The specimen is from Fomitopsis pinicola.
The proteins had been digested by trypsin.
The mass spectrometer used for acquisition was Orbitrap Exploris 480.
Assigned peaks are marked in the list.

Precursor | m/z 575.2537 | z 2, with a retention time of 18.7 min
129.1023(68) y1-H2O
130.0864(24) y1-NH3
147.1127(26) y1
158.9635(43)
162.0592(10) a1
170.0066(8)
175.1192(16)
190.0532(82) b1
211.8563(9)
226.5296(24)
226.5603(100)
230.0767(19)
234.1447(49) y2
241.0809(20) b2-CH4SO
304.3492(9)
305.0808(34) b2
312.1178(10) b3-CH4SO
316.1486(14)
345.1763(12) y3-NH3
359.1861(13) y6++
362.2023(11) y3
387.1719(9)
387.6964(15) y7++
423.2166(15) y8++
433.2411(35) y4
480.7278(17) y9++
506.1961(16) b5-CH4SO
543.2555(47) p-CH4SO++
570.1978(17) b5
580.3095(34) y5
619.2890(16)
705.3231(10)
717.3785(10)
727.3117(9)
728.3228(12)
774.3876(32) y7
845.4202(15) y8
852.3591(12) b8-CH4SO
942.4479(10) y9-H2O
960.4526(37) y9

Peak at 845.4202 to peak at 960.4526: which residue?
Difference 115.0324, in line with aspartate (D) (residue mass 115.0269).

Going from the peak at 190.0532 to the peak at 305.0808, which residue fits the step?
Gap of 115.0276 observed, consistent with residue mass 115.0269 for aspartate (D).

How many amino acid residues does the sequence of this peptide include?
A total of 10 residues.

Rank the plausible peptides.
(ac)-M(ox)DAGHFAQSK
ID confidence: 0.99

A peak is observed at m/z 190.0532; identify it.
The annotation at m/z 190.0532 is b1, which stands for the first residue (M), charge 1+.

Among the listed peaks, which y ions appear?
y1, y2, y3, y4, y5, y6, y7, y8 and y9.